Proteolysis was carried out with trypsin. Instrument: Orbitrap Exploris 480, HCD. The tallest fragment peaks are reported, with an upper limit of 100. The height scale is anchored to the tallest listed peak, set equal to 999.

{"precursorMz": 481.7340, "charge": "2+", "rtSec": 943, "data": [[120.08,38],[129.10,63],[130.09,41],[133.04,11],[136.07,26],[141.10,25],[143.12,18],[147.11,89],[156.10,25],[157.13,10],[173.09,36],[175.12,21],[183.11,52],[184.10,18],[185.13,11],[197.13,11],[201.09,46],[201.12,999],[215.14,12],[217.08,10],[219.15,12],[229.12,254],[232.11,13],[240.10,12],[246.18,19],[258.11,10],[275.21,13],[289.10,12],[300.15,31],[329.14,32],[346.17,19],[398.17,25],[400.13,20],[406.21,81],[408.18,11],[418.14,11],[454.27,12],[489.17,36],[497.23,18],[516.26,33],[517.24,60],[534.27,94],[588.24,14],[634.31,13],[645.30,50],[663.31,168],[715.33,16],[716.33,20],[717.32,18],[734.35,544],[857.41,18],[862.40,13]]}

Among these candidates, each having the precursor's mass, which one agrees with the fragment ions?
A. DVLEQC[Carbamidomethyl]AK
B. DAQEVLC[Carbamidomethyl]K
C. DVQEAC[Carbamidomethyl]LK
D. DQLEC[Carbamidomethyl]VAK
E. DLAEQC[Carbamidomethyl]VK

(E)
Tally of matched b and y ions: 1 for A, 1 for B, 1 for C, 1 for D and 8 for E.

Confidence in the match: 0.99
Annotation: {"y1+ +K": 147.11, "y2+ +V": 246.18, "y3+ +C[Carbamidomethyl]": 406.21, "y4+ +Q": 534.27, "y5+ +E": 663.31, "y6+ +A": 734.35, "b2+ +DL": 229.12, "b3+ +A": 300.15, "y1-H2O+": 129.10, "y1-NH3+": 130.09, "y4-H2O+": 516.26, "y4-NH3+": 517.24, "y5-H2O+": 645.30, "y6-H2O+": 716.33, "y6-NH3+": 717.32, "a2+": 201.12, "internal-LA-CO": 157.13, "internal-LA": 185.13, "internal-EQ-H2O": 240.10, "internal-EQ": 258.11, "internal-QC[Carbamidomethyl]": 289.10, "internal-AEQ": 329.14, "internal-EQC[Carbamidomethyl]-H2O": 400.13, "internal-EQC[Carbamidomethyl]": 418.14, "internal-AEQC[Carbamidomethyl]": 489.17, "C(cam) immonium": 133.04}